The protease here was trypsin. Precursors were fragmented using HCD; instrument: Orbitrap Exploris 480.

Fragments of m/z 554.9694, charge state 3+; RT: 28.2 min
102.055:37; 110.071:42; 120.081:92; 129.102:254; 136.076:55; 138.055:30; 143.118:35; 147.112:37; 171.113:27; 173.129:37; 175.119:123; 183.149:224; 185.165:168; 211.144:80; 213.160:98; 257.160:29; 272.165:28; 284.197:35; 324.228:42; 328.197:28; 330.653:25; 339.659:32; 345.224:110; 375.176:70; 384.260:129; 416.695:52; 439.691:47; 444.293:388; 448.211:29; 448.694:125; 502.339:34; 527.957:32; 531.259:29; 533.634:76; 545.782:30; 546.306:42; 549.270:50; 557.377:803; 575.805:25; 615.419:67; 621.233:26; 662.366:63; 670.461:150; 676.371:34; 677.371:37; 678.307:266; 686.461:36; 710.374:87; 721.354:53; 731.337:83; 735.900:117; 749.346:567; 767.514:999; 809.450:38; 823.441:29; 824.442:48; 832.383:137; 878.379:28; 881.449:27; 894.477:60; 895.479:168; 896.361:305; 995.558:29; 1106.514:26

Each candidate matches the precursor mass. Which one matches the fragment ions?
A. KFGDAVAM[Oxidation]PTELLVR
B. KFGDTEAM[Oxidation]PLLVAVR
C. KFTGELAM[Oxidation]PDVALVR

The answer is B, KFGDTEAM[Oxidation]PLLVAVR.

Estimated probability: 0.99
Interpreted peaks:
y1	175.119
y3	345.224
y4	444.293
y5	557.377
y6	670.461
y7	767.514
y7++	384.260
b5	549.270
b6	678.307
b6++	339.659
b7	749.346
b7++	375.176
b8++	448.694
b10	1106.514
y2-NH3	257.160
y3-NH3	328.197
b5-H2O	531.259
b6-H2O++	330.653
b7-H2O	731.337
b8-CH4SO	832.383
b8-H2O	878.379
b8-H2O++	439.691
a7	721.354
precursor-CH4SO+++	533.634
internal-VA-CO	143.118
internal-VA	171.113
internal-PL-CO	183.149
internal-LV-CO	185.165
internal-PL	211.144
internal-LV	213.160
internal-LVA	284.197
internal-PLL	324.228
E immonium	102.055
F immonium	120.081